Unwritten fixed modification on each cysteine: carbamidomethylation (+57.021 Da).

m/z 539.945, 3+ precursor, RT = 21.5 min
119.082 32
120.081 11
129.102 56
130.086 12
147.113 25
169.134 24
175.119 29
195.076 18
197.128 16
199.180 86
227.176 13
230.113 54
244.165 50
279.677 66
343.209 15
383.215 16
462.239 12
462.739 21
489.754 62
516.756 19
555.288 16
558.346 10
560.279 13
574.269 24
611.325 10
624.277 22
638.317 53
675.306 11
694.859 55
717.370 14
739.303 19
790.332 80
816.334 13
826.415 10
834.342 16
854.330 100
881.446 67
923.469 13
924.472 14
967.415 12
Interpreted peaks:
175.119  y1+
558.346  y4+
279.677  y4++
516.756  y8++
574.269  y9++
638.317  y10++
694.859  y11++
230.113  b2+
Proposed peptides:
1. TQIKDETEDIRNR (firm, 99%)
Mods: none
Chemical formula: C65H112N22O26
Calculated monoisotopic mass: 1616.8118 Da
Matched intensity: 26%
Backbone bonds with an ion: 6 of 12
Protein: Uncharacterized LOC115589959 (LOC115589959, A0A671VAR3)
Species: Sparus aurata
Likely co-fragmented peptide: LIDDTNM[+15.9949]SR (2+), giving b2+ 227.176, y5+ 624.277, y6+ 739.303, y7+ 854.330, y8+ 967.415

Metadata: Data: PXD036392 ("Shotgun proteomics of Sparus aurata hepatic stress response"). Sampled organism(s): Sparus aurata. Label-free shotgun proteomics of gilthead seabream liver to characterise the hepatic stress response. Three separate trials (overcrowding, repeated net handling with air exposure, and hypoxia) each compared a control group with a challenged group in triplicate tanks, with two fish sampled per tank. The sample: material: liver; trial: overcrowding; time: 54 days. The peptides result from digestion with trypsin. Data acquired on Q Exactive.